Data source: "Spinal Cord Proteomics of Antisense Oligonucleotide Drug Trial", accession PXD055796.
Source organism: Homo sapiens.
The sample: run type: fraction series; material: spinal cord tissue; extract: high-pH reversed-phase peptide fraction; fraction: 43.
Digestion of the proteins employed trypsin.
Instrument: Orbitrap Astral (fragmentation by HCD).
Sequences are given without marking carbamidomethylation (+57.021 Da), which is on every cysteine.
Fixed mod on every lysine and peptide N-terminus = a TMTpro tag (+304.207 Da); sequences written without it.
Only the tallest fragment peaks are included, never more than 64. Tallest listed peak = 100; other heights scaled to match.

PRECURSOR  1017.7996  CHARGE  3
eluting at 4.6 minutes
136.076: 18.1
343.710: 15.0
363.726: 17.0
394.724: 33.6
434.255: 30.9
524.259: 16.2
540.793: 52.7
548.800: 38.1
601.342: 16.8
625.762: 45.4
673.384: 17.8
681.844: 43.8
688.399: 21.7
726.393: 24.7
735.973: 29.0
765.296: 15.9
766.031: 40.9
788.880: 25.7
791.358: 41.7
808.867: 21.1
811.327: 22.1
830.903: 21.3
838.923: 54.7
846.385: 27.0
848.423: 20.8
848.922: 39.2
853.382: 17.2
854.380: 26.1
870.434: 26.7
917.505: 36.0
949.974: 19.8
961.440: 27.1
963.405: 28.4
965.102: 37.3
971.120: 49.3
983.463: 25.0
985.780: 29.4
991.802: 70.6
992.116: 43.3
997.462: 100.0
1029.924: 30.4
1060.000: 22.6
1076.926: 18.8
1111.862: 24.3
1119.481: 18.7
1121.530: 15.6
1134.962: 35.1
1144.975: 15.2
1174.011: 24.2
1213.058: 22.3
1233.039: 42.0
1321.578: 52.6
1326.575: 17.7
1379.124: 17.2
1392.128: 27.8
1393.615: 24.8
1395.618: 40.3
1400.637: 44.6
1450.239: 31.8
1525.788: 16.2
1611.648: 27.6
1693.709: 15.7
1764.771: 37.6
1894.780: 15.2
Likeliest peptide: EIRTQYEAM[Oxidation]ASSNMHEAEEWYR [0.40]; EIRTQYEAMASSNM[Oxidation]HEAEEWYR [0.20]
Peak assignments, assuming the first:
136.076: 18.1 Y immonium
343.710: 15.0 b(3)-NH3^2
363.726: 17.0 n/a
394.724: 33.6 n/a
434.255: 30.9 b(1)
524.259: 16.2 y(3)
540.793: 52.7 n/a
548.800: 38.1 n/a
601.342: 16.8 n/a
625.762: 45.4 y(9)^2
673.384: 17.8 n/a
681.844: 43.8 n/a
688.399: 21.7 n/a
726.393: 24.7 n/a
735.973: 29.0 n/a
765.296: 15.9 n/a
766.031: 40.9 n/a
788.880: 25.7 n/a
791.358: 41.7 n/a
808.867: 21.1 n/a
811.327: 22.1 n/a
830.903: 21.3 n/a
838.923: 54.7 n/a
846.385: 27.0 n/a
848.423: 20.8 n/a
848.922: 39.2 n/a
853.382: 17.2 y(6)
854.380: 26.1 n/a
870.434: 26.7 n/a
917.505: 36.0 n/a
949.974: 19.8 n/a
961.440: 27.1 n/a
963.405: 28.4 n/a
965.102: 37.3 n/a
971.120: 49.3 n/a
983.463: 25.0 n/a
985.780: 29.4 n/a
991.802: 70.6 n/a
992.116: 43.3 n/a
997.462: 100.0 n/a
1029.924: 30.4 n/a
1060.000: 22.6 n/a
1076.926: 18.8 n/a
1111.862: 24.3 n/a
1119.481: 18.7 y(8)
1121.530: 15.6 n/a
1134.962: 35.1 n/a
1144.975: 15.2 n/a
1174.011: 24.2 n/a
1213.058: 22.3 n/a
1233.039: 42.0 n/a
1321.578: 52.6 n/a
1326.575: 17.7 n/a
1379.124: 17.2 n/a
1392.128: 27.8 n/a
1393.615: 24.8 n/a
1395.618: 40.3 n/a
1400.637: 44.6 n/a
1450.239: 31.8 n/a
1525.788: 16.2 n/a
1611.648: 27.6 n/a
1693.709: 15.7 n/a
1764.771: 37.6 n/a
1894.780: 15.2 n/a